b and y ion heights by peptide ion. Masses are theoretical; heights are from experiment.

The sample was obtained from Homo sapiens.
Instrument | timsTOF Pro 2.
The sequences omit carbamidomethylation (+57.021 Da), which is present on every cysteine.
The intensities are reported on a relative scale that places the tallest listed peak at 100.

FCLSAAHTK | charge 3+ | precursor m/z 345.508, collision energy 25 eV
248.160 23 y2
385.219 33 y3
421.190 25 b3
456.257 25 y4
527.294 15 y5
614.326 100 y6
650.297 14 b6
727.410 22 y7

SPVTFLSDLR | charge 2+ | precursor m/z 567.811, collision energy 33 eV
284.160 22 b3
288.203 73 y2
385.208 25 b4
490.262 17 y4
532.277 22 b5
603.346 29 y5
645.361 19 b6
750.414 92 y6
847.420 25 b8
851.462 100 y7
950.531 87 y8
1047.583 20 y9

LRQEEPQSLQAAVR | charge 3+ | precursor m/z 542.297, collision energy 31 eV
329.206 70 y6(2+)
416.262 68 y4
441.227 81 b7(2+)
484.743 75 b8(2+)
527.294 91 b4
544.320 100 y5
549.799 6 y10(2+)
656.336 57 b5
657.404 71 y6
744.436 48 y7
872.495 46 y8
881.448 41 b7
968.480 51 b8
969.548 27 y9
1081.564 16 b9

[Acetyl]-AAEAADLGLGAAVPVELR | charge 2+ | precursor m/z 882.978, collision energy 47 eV
314.135 100 b3
385.172 67 b4
456.209 96 b5
571.236 55 b6
613.367 82 y5
684.320 39 b7
712.435 55 y6
741.341 53 b8
783.472 47 y7
854.425 61 b9
854.509 54 y8
911.447 22 b10
911.531 95 y9
982.484 31 b11
1024.615 99 y10
1081.636 28 y11
1194.720 21 y12
1309.747 38 y13
1451.822 34 y15

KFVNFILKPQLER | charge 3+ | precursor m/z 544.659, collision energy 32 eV
321.682 56 y5(2+)
417.246 36 y3
442.272 47 y7(2+)
489.282 26 b4
545.304 42 y4
629.369 83 y10(2+)
636.350 28 b5
642.357 100 y5
749.434 36 b6
752.438 34 y12(2+)
770.452 54 y6
862.519 36 b7
883.536 12 y7
990.614 27 b8
996.620 60 y8
1143.688 27 y9
1257.731 28 y10

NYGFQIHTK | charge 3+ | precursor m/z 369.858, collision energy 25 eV
248.160 45 y2
278.114 46 b2
385.219 44 y3
387.219 53 y6(2+)
415.730 60 y7(2+)
481.230 36 b8(2+)
498.303 100 y4
626.362 79 y5
773.430 29 y6
830.452 36 y7

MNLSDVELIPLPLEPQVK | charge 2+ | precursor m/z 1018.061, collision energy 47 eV
359.175 86 b3
446.207 58 b4
471.293 85 y4
561.234 43 b5
600.335 74 y5
789.345 68 b7
810.472 50 y7
902.429 62 b8
1015.513 100 b9
1020.609 78 y9
1133.693 69 y10
1246.777 35 y11
1375.820 50 y12

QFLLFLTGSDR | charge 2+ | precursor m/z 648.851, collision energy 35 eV
276.134 41 b2
389.218 100 b3
434.199 30 y4
535.247 43 y5
648.331 39 y6
649.371 42 b5
795.400 69 y7
908.484 22 y8
1021.568 33 y9

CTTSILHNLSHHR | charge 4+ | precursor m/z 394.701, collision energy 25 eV
262.086 42 b2
312.178 25 y2
325.180 28 y5(2+)
407.200 15 b7(2+)
449.237 14 y3
450.165 9 b4
450.731 25 y7(2+)
507.273 25 y8(2+)
536.269 29 y4
563.249 13 b5
563.815 24 y9(2+)
607.331 19 y10(2+)
649.353 48 y5
657.855 21 y11(2+)
676.333 13 b6
763.396 100 y6
900.455 18 y7
1013.539 10 y8
1040.519 7 b9

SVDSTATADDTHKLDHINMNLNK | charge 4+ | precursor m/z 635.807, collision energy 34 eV
374.240 81 y3
389.167 72 b4
488.283 80 y4
490.214 100 b5
492.258 75 y8(2+)
606.314 70 y10(2+)
733.366 72 y6
789.414 66 y13(2+)
846.450 7 y7
846.928 62 y14(2+)
990.484 66 y17(2+)
1026.002 65 y18(2+)